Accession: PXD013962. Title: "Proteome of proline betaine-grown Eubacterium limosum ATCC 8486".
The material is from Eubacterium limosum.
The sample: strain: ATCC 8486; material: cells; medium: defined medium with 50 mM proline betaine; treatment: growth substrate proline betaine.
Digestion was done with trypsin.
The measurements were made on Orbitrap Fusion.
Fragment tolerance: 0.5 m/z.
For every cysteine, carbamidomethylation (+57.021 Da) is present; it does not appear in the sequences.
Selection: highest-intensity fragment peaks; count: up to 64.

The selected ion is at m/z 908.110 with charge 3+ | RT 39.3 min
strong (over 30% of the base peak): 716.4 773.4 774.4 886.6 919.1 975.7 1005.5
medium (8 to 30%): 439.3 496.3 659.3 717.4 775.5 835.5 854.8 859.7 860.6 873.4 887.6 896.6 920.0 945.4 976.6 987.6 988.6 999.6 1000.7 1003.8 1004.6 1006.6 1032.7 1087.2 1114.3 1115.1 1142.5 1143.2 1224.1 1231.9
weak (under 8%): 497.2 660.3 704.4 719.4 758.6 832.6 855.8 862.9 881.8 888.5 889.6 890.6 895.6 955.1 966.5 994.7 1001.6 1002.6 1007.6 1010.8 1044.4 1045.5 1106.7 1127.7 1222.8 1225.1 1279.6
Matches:
1. LFAAETAMAVTTECVQLLGGYGYTR, confident, 99%
Modified residues: only the fixed ones
Chemical formula: C120H188N30O38S2
Calculated monoisotopic mass: 2721.3142 Da
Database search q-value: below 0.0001
Protein match: Acyl-CoA dehydrogenase (B2M23_01180, A0AAC9W1U1)
Order not fixed by the main ion series: L1-F2, A3-T6, A9-V10, E13-V15, T24-R25
Peak labels: 773.4 -> y7, 975.7 -> b18++, 886.6 -> y8, 919.1 -> b17++, 716.4 -> y6, 1005.5 -> b10, 774.4 -> y7 isotope, 496.3 -> y4, 859.7 -> y15++, 887.6 -> y8 isotope, 1114.3 -> b21++, 1224.1 -> b23++, 1006.6 -> b10 isotope, 659.3 -> y5, 717.4 -> y6 isotope, 439.3 -> y3, 1032.7 -> b20++, 835.5 -> b8, 1142.5 -> b22++, 1231.9 -> y23++, 999.6 -> y9, 1087.2 -> y20-H2O++, 987.6 -> b10-H2O, 1045.5 -> y19++, 497.2 -> y4 isotope, 966.5 -> b18-H2O++, 660.3 -> y5 isotope, 704.4 -> b7, 1127.7 -> y10, 758.6 -> y13++